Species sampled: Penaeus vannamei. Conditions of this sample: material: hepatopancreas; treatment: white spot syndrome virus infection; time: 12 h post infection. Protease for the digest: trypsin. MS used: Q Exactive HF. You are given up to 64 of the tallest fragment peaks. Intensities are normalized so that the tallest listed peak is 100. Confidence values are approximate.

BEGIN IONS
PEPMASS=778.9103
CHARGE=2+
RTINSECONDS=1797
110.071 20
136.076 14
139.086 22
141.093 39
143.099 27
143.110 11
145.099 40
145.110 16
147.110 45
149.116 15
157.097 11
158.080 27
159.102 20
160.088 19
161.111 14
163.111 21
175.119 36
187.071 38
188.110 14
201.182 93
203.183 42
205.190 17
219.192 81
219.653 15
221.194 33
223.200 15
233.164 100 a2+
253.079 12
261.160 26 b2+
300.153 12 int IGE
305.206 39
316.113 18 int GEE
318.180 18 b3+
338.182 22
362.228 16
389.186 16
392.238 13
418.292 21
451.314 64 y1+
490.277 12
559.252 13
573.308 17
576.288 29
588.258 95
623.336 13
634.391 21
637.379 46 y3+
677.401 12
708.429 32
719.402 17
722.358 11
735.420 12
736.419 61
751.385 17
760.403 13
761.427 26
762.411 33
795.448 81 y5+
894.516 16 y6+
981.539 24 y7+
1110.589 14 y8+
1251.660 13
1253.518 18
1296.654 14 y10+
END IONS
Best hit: FIGEESVSAGEK[iTRAQ8plex], confident, 99%
Mods: an iTRAQ 8-plex tag on K12
Chemical formula: C61[13C]7H109N16[15N]O24
Matched intensity: 24%
Bond coverage: 8 of 11
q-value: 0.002